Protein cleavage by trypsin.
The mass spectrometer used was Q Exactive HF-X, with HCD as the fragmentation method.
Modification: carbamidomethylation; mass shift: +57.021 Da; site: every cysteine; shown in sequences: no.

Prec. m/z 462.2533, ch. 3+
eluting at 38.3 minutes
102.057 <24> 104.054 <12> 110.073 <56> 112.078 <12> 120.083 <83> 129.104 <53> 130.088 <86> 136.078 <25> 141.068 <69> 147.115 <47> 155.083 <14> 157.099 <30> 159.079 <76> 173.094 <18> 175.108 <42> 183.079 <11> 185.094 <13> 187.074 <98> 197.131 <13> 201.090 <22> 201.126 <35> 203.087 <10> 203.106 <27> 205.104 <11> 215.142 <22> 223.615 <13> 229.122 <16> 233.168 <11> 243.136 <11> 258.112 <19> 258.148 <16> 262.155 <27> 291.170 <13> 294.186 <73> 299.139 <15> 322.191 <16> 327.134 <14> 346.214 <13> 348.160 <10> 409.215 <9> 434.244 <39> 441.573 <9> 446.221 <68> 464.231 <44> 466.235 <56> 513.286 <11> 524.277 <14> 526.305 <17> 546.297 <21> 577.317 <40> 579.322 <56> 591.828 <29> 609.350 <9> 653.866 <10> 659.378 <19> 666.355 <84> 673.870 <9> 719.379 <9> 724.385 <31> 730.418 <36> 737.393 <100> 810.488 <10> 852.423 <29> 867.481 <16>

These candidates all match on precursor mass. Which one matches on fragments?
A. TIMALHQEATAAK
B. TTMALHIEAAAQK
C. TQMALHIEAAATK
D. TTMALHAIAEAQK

D, peptide TTMALHAIAEAQK. Compare the matched b and y ions: 2 for A, 8 for B, 1 for C and 10 for D.

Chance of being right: 99%
Labelled peaks: 130.088 y1-17, 110.073 Imm-H, 129.104 y1-18, 147.115 y1, 175.108 a2, 434.244 y8(2+), 730.418 y7, 591.828 y11(2+), 203.106 b2, 102.057 Imm-E, 546.297 y5, 659.378 y6, 526.305 y10(2+), 867.481 y8, 258.148 y2-17, 322.191 int(ALH), 346.214 y3, 185.094 b2-18, 104.054 Imm-M